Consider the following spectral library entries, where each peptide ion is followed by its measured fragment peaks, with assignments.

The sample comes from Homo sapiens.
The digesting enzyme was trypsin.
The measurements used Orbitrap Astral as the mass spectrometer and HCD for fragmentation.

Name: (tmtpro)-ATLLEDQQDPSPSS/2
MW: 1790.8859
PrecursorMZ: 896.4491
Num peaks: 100
110.071 89
110.098 7
120.080 12
136.075 9
139.085 7
147.112 8
159.076 7
173.151 10
185.091 22
185.127 8
193.081 18 y2
223.072 10
233.182 25
238.117 7
239.123 8
243.132 19
246.155 7
254.113 15
272.124 7 y3-H2O
276.200 7
286.163 9
290.134 76 y3
305.213 7 intact tag
313.114 6
323.121 9
323.228 9
334.252 12
335.156 7
341.109 10
376.251 19 b1
377.164 12 y4
388.289 18
404.281 12
405.294 9
406.128 8
414.219 22
426.196 7
433.730 12
444.304 34
450.312 10
452.164 9
467.193 12
478.737 16
479.212 7
488.277 8
496.726 9
516.305 7
521.348 11
539.277 20
563.208 8
580.199 7
584.293 13
586.335 14
590.390 19
626.274 8
630.451 15
636.247 8
656.794 58
666.453 17
675.474 7 a4
677.640 100
695.878 18
699.289 11 y7-H2O
700.344 29
703.465 20 b4
781.720 25
786.895 15
788.952 9
792.462 8
798.344 9
802.351 7
820.993 10
832.506 37 b5
864.968 25
865.481 25
908.500 7
913.495 17
922.369 13
954.538 16
955.785 11
975.520 10
977.358 7
997.504 9
1034.558 8
1054.470 13
1066.528 8
1075.593 15 b7
1111.499 20
1140.462 7
1141.844 41
1158.388 69
1207.356 14
1251.617 13
1300.693 7
1318.670 7 b9
1364.679 17
1419.362 19
1438.684 10
1581.858 7
1617.630 11
Confidence: 99%

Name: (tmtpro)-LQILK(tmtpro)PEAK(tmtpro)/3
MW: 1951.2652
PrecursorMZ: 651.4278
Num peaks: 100
120.081 10
147.077 11
182.080 22
214.118 13
229.117 14
230.171 15
266.195 14
293.113 11
298.174 11
298.671 13
304.232 14
305.215 16 intact tag
323.225 14
328.702 10
340.148 10
353.896 33
355.237 12
376.249 10
381.184 18
388.286 25
390.190 10
390.300 12 a1
418.301 66 b1
427.221 22
438.775 25
450.313 15
451.319 22 y1
476.297 14
487.306 11
496.761 18
501.274 14
504.285 17
509.278 17
509.345 11
514.272 10
522.354 30 y2
530.365 11
546.353 39 b2
551.033 11
557.268 17
570.327 10
583.821 11
594.288 46
594.400 10 b5-NH3++
595.327 12
596.245 33
607.379 12
616.315 17
624.399 13
629.648 23
647.416 18 y6++
654.396 11
659.438 39 b3
670.404 19
679.454 12
691.339 12
713.351 12
729.383 19
748.451 100 y4
752.426 14
759.975 23
760.365 38
764.437 13
767.998 14 y8++
772.521 47 b4
778.374 26
779.152 43
809.518 13
815.457 18
851.517 14
853.438 25
861.481 12
878.438 15
895.565 13
896.568 42
900.620 11
903.145 16
916.556 10
942.893 14
948.576 15
966.490 15
1006.598 11
1015.725 35
1018.986 17
1023.623 10
1044.700 12
1046.698 12
1047.703 19
1110.635 15
1113.530 13
1138.723 11
1178.566 37
1180.746 13 y5
1248.484 20
1293.835 11 y6
1305.806 17
1395.620 11
1621.988 10
1640.064 11
1642.044 14
Confidence: 99%

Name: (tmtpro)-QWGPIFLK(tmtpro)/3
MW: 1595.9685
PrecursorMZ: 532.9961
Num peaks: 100
115.086 2
120.080 46 immonium F
152.073 2
155.082 6 int. GP
159.092 9 immonium W
165.109 1
171.092 4
183.149 40 int. PI-CO
187.088 4
198.100 3
198.127 5
203.142 2
211.143 10 int. PI
217.141 2
222.155 2
230.171 7
233.164 11
233.181 6
240.174 3
251.150 4
251.650 8
280.160 7
295.157 3
298.658 4
304.236 2
305.219 8
306.218 1
316.177 6
322.187 2
324.226 2
335.242 1
338.689 23
341.695 2
360.693 3
367.234 4
379.751 3
388.287 3
405.276 2 a1
417.775 4
427.306 2
433.274 32 b1
445.907 2
446.745 4
451.317 55 y1
460.207 2
482.307 3
488.418 15
519.319 2
520.381 2
530.285 2
540.360 2
546.310 2
546.355 2
547.318 21
556.293 3
563.405 4
564.401 33 y2
574.332 1
591.356 5 a2
604.374 2
607.270 2
619.350 15 b2
630.459 4
632.379 4
649.385 2
654.621 6
675.367 4
676.373 100 b3
688.365 4
691.398 2
700.406 2
705.713 4
710.473 1
711.472 42 y3
717.450 2
723.386 3
734.383 2
742.481 2
744.433 5
787.388 2
814.794 2
824.403 2
824.555 1 y4
828.745 2
858.513 6 a5
871.251 2
878.456 6
886.509 24 b5
890.846 5
902.526 4
920.611 2
980.521 2
981.541 4
1004.579 2
1033.587 3 b6
1034.570 1
1085.067 12
1159.627 5
1184.222 4
1264.750 3
Confidence: 99%

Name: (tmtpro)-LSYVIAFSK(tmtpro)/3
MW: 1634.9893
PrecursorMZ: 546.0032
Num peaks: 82
110.070 3
120.081 85 immonium F
157.133 14
157.170 3
175.118 9
185.164 3
191.120 6
213.160 6
217.099 4
230.171 18
232.189 4
233.179 6
235.107 7
235.145 3
305.215 10 intact tag
318.196 3
320.140 9
323.226 13
332.195 9 int. IAF
388.288 9
390.309 3 a1
412.215 8
413.207 4
418.296 6 b1
419.264 7
451.321 28 y1
461.302 10
478.302 4
488.244 16
502.328 9
504.344 14
504.661 16
505.331 46 b2
532.345 5
538.352 57 y2
548.334 11
550.392 6
589.363 4
593.344 15
617.370 6
621.387 5
622.395 9
623.573 44
638.384 4
640.410 3 a3
650.388 6 b3-H2O
651.117 34
667.384 5
668.392 100 b3
672.407 6
674.430 5
685.423 56 y3
687.187 36
687.438 3
690.419 5
694.455 15
702.445 27
724.427 8
728.435 4
742.429 3
767.463 65 b4
768.454 15
773.942 19
798.868 23
802.452 22
806.535 8
807.503 11
817.507 5
830.561 13
830.948 43
849.513 11
880.557 16 b5
881.544 6
885.483 6
899.234 65
906.487 38
924.454 4
951.593 17 b6
960.455 5
992.438 7
1041.212 30
1213.585 22
Confidence: 99%